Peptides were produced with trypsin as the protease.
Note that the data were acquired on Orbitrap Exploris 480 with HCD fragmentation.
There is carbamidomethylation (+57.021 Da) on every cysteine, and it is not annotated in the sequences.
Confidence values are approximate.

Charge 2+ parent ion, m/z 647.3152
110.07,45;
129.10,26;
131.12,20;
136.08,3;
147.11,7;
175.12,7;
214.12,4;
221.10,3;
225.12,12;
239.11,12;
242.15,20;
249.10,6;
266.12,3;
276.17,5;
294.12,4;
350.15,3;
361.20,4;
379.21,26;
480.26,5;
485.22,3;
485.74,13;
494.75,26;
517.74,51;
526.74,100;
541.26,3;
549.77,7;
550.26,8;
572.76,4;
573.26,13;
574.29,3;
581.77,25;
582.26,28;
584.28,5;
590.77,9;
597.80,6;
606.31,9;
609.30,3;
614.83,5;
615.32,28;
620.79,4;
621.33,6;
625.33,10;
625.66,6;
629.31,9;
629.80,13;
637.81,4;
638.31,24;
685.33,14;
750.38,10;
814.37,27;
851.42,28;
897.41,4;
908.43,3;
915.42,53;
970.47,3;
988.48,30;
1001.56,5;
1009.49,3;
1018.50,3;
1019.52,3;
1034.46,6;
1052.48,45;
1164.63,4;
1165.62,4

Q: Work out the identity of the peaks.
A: 175.12 y1+ | 485.22 y3+ | 584.28 y4+ | 685.33 y5+ | 814.37 y6+ | 915.42 y7+ | 1052.48 y8+ | 526.74 y8++ | 590.77 y9++ | 242.15 b2+ | 379.21 b3+ | 480.26 b4+ | 609.30 b5+ | 750.38 y6-CH4SO+ | 851.42 y7-CH4SO+ | 897.41 y7-H2O+ | 988.48 y8-CH4SO+ | 1034.46 y8-H2O+ | 494.75 y8-CH4SO++ | 517.74 y8-H2O++ | 581.77 y9-H2O++ | 582.26 y9-NH3++ | 225.12 b2-NH3+ | 361.20 b3-H2O+ | 615.32 precursor-CH4SO++ | 638.31 precursor-H2O++ | 221.10 int(HT-H2O) | 239.11 int(HT) | 266.12 int(QH) | 110.07 immonium H | 136.08 immonium Y

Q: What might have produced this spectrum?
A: IQHTETVM(ox)YR [0.99]